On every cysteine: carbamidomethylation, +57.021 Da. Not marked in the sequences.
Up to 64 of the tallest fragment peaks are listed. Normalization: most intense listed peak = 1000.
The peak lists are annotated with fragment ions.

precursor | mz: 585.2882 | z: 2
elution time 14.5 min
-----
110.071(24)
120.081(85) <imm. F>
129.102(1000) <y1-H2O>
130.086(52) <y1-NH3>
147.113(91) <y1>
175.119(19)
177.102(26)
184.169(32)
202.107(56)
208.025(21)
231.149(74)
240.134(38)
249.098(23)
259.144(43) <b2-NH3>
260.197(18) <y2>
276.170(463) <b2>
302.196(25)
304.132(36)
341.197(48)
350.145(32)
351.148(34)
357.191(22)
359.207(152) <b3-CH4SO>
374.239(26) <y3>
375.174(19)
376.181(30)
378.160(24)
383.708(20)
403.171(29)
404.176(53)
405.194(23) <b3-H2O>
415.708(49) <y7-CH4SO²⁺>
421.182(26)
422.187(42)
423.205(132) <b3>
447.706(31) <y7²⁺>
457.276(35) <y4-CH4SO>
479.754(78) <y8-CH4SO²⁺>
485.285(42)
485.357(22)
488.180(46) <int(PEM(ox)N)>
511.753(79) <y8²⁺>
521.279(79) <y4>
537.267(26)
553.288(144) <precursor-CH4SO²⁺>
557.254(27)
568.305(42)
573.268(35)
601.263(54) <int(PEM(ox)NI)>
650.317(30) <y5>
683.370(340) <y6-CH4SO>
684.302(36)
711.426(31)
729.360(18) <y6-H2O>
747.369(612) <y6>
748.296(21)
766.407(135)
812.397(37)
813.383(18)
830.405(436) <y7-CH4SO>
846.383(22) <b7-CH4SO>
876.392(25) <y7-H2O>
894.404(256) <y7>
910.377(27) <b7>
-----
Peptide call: FKM(ox)PEM(ox)NIK
Assignment confidence: almost certain, 99%
Competing matches: nothing close
Modified residues: oxidation on M3 and oxidation on M6
Molecular formula: C51H84N12O15S2
Calculated mass: 1168.5621 Da
Mass error: -0.2 ppm
Backbone bonds with an ion: 8 of 8
Protein: Neuroblast differentiation-associated protein AHNAK (AHNAK, Q09666)
Order taken from the database: none

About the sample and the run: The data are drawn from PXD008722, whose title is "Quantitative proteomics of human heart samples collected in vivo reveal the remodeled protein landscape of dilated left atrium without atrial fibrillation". The material is from Homo sapiens. The sample: material: right atrium biopsy; clinical group: mitral valve regurgitation; fraction: 12. Protease for the digest: trypsin. Recorded with HCD fragmentation (instrument: Q Exactive).